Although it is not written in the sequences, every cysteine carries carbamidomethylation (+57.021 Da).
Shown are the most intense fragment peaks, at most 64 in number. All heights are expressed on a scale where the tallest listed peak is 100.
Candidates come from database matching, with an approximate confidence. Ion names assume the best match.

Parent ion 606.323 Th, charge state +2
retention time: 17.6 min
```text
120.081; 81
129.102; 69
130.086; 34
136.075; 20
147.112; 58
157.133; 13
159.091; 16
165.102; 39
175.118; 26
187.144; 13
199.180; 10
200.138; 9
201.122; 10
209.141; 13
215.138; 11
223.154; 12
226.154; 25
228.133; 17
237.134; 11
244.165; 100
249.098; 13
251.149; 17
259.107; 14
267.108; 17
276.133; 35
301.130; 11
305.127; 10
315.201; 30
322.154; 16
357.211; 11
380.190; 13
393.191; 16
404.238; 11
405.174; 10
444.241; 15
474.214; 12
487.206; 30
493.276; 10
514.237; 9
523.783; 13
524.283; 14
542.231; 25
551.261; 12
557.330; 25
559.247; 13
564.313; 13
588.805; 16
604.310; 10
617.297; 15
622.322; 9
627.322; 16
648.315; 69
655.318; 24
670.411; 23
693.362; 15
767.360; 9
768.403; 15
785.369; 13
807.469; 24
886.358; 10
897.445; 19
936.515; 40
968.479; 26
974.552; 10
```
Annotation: {"147.112": "y1", "244.165": "y2", "315.201": "y3", "444.241": "y4", "557.330": "y5", "670.411": "y6", "807.469": "y7", "404.238": "y7++", "936.515": "y8", "276.133": "b2", "405.174": "b3", "542.231": "b4", "655.318": "b5", "768.403": "b6", "897.445": "b7", "968.479": "b8", "129.102": "y1-H2O", "130.086": "y1-NH3", "226.154": "y2-H2O", "523.783": "y9-H2O++", "259.107": "b2-NH3", "514.237": "a4", "627.322": "a5", "223.154": "int HI-CO", "249.098": "int EH-H2O", "251.149": "int HI", "267.108": "int EH", "380.190": "int EHI", "493.276": "int EHII", "120.081": "imm. F", "524.283": "y9-H2O++ iso1"}
Ranked matches:
  FQEHIIQ[Deamidated]APK [99%]
Modified residues: deamidation on Q7
Formula: C56H86N14O16
Cleavages seen: 8 of 9
Organism: Homo sapiens
Order taken from the database: F1-Q2

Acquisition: The specimen is from Homo sapiens. Recorded for this sample: run type: fraction series; strain: HEK293; material: cells; dose: 1 mg peptide; fraction: 04. Enzyme: trypsin. Note that fragmentation was by HCD.